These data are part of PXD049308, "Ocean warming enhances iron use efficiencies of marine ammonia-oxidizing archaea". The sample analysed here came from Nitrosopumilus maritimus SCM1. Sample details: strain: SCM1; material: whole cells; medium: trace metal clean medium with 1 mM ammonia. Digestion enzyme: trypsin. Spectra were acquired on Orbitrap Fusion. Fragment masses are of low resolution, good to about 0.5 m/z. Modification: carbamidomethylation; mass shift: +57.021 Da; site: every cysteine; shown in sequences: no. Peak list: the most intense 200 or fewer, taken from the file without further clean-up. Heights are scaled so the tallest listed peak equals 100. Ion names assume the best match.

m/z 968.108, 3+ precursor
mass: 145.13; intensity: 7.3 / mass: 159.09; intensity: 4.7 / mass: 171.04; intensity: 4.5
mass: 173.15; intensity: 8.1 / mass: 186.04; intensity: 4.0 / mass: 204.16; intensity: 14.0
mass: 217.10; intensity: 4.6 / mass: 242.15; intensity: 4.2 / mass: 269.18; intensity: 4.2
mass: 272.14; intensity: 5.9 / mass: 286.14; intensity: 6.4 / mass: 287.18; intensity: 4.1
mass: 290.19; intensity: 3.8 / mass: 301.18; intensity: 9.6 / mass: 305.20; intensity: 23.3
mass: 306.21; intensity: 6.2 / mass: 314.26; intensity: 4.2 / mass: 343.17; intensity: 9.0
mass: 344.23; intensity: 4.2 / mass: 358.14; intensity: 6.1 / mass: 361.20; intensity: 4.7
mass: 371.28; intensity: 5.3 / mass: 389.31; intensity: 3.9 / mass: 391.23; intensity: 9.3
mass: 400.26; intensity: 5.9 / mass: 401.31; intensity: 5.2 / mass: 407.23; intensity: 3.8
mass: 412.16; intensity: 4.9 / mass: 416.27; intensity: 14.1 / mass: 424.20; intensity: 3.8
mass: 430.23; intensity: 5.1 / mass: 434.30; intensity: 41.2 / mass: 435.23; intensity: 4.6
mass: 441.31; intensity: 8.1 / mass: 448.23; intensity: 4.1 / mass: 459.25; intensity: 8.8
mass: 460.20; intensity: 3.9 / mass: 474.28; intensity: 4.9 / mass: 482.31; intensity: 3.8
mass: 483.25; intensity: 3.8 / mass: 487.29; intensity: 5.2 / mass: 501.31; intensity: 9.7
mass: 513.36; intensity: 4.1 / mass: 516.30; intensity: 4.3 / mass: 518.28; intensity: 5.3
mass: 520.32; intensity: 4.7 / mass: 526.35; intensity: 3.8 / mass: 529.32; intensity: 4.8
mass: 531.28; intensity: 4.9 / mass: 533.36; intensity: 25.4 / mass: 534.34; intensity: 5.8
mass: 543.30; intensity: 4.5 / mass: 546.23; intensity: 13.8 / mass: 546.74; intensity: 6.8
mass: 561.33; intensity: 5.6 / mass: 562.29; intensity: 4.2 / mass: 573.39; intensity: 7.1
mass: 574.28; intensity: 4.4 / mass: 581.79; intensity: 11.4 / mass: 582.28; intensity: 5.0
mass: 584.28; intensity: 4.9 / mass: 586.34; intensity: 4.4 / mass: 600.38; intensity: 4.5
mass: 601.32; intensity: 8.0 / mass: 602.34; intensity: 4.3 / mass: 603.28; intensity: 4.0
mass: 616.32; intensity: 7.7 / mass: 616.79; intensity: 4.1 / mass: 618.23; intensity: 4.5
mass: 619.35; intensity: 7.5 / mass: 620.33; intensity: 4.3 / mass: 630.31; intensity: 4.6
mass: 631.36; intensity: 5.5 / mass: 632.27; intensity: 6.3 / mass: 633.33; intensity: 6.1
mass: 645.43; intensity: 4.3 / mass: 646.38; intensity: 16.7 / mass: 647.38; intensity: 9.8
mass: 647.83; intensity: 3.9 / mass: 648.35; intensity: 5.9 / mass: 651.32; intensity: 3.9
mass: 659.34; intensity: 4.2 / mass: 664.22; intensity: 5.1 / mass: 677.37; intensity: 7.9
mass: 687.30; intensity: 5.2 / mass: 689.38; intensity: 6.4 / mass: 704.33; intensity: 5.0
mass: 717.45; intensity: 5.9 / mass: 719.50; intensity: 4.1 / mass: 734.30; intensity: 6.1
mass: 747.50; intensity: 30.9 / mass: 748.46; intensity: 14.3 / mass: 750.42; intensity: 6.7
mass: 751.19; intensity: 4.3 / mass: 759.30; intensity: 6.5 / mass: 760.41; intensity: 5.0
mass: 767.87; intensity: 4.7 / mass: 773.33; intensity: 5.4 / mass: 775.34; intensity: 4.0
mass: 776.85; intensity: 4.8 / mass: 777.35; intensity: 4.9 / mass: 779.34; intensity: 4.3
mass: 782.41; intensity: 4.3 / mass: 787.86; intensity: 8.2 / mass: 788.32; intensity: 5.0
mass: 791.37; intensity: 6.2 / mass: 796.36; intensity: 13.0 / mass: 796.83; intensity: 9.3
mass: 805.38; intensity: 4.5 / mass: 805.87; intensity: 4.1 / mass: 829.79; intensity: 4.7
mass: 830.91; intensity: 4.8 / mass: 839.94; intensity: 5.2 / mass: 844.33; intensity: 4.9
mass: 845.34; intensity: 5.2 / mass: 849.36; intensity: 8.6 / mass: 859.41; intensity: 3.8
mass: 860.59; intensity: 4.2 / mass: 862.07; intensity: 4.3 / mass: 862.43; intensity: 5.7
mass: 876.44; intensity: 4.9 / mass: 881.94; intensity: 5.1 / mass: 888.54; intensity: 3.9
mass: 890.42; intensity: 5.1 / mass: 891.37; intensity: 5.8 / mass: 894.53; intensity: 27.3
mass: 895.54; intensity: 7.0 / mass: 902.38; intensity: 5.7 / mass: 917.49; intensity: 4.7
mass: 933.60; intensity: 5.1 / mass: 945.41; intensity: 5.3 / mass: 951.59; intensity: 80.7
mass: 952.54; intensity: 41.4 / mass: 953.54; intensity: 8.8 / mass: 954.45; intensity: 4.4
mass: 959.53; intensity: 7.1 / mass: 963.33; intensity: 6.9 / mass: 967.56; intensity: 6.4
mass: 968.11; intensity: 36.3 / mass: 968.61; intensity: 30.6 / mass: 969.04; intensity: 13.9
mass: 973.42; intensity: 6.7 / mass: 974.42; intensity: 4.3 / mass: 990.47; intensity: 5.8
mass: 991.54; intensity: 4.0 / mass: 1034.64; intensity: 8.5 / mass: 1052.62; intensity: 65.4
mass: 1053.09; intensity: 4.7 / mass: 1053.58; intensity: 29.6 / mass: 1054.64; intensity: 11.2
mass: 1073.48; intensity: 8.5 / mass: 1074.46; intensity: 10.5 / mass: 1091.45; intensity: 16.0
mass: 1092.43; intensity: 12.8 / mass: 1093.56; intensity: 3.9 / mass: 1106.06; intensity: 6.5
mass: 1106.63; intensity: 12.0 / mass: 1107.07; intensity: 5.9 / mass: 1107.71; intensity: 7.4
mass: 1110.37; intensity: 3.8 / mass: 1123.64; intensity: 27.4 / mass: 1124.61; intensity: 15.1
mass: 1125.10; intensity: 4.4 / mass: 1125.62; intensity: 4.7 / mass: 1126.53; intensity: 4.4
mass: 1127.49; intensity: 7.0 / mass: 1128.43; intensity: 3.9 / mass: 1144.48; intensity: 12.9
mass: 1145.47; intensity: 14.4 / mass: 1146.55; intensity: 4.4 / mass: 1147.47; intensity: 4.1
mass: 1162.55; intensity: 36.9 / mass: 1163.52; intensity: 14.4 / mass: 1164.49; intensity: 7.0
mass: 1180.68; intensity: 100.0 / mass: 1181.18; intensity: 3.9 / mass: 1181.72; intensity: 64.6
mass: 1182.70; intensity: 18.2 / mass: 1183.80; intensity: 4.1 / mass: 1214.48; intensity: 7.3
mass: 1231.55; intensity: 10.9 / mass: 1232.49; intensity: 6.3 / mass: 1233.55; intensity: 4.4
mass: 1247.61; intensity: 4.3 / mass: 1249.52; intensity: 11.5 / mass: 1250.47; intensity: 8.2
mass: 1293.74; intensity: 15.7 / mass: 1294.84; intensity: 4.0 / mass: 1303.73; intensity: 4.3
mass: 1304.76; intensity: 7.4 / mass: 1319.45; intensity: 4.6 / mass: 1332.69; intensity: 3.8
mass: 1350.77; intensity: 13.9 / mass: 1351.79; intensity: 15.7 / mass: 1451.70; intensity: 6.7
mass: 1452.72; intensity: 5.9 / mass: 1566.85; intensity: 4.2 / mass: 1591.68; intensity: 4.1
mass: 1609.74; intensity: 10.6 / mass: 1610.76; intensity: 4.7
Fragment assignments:
y12: 1180.68
y9: 951.59
y10: 1052.62
y9 M+1: 952.54
y4: 434.30
b11: 1162.55
y7: 747.50
y11: 1123.64
y8: 894.53
y5: 533.36
y3: 305.20
y6: 646.38
b10: 1091.45
y13: 1293.74
y11 M+1: 1124.61
b11-NH3: 1145.47
b11 M+1: 1163.52
y7 M+1: 748.46
y4-H2O: 416.27
y2: 204.16
y14: 1350.77
b10 2+: 546.23
b16-H2O 2+: 796.36
b11-H2O: 1144.48
b10 M+1: 1092.43
y11-NH3: 1106.63
b12: 1249.52
b12-H2O: 1231.55
b16: 1609.74
b10-NH3: 1074.46
b3: 301.18
b5: 459.25
b8: 849.36
y10-H2O: 1034.64
b10-H2O: 1073.48
b12 M+1: 1250.47
b5-H2O: 441.31
b2: 173.15
b6-H2O: 601.32
b6: 619.35
a2: 145.13
y8 M+1: 895.54
b9: 963.33
b7: 734.30
b4: 358.14
y5 M+1: 534.34
b9-H2O: 945.41
y9-H2O: 933.60
b16 M+1: 1610.76
y4 M+1: 435.23
b11-NH3 M+1: 1146.55
y16: 1566.85
y13 M+1: 1294.84
Ranked matches: {"TAQGTCDDNQASSDTGLGATGFTLVETGK": "99%"}
Mods: only the fixed ones
Share of listed intensity explained: 49%
Bonds covered: 25 of 28
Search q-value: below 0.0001
Protein's organism: Nitrosopumilus maritimus
Precursor neutral mass: 2901.302 Da